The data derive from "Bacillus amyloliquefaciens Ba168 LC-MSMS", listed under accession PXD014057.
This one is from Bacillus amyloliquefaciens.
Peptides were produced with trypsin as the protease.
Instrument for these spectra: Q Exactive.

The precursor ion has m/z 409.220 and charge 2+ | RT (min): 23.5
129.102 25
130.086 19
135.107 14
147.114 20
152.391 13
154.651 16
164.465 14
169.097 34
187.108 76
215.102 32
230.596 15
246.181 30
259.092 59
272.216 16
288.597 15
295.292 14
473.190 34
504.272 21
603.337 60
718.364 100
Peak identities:
ion	m/z
y1	147.114
y2	246.181
y4	504.272
y5	603.337
y6	718.364
b2	215.102
y1-H2O	129.102
y1-NH3	130.086
a2	187.108
internal EE	259.092
internal DVEE	473.190
Candidates:
1. VDVEEVK [0.99]
Molecular formula: C35H60N8O14 | Bonds covered: 5 of 6 | Protein: Uncharacterized protein (Q70K07) | Location: 84-90 | Taxon: Bacillus amyloliquefaciens | Measured neutral mass: 816.425 Da | Order not shown by the fragments: none